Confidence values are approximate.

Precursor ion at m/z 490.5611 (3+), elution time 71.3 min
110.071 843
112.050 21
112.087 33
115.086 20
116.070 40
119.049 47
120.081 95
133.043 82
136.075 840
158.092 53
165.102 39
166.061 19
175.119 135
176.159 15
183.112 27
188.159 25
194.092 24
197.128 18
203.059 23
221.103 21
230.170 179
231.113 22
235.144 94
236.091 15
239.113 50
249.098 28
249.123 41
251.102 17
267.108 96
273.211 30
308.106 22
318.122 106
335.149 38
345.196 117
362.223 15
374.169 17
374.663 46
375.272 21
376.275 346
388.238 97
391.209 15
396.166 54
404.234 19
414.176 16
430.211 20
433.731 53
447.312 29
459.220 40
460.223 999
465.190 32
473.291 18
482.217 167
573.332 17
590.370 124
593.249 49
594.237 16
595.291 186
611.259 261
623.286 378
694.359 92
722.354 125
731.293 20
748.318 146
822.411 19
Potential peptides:
1) [TMT6plex]-DDYVHEFC[Carbamidomethyl]R, 99%
Modifications: a TMT 6/10/11-plex tag on the N-terminus and carbamidomethylation on C8 | Share of listed intensity explained: 79% | Bond coverage: 8 of 8 | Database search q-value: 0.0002 | Source protein: NEDD8-activating enzyme E1 regulatory subunit (NAE1, Q13564) | Protein's organism: Homo sapiens | Observed mass: 1468.661 Da
Annotated peaks:
  110.071 imm(H)
  112.087 imm(R-NH3)
  120.081 imm(F)
  133.043 imm(C(cam))
  136.075 imm(Y)
  158.092 y1-NH3
  175.119 y1
  230.170 cleaved tag
  239.113 internal HE-CO
  249.098 internal HE-H2O
  267.108 internal HE
  308.106 internal FC[Carbamidomethyl]
  318.122 y2-NH3
  335.149 y2
  345.196 b1
  374.663 y5^2
  396.166 internal HEF-H2O
  414.176 internal HEF
  430.211 b5^2
  460.223 b2
  465.190 y3-NH3
  482.217 y3
  593.249 y4-H2O
  594.237 y4-NH3
  595.291 a3
  611.259 y4
  623.286 b3
  694.359 a4
  722.354 b4
  731.293 y5-NH3
  748.318 y5

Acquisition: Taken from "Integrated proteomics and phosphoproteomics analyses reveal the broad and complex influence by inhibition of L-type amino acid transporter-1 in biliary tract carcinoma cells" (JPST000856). The biological source of the sample is Homo sapiens. Sample conditions: strain: KKU-213; material: biliary tract cancer cells; extract: whole proteome. Enzyme: trypsin. Analysis was carried out on Q Exactive.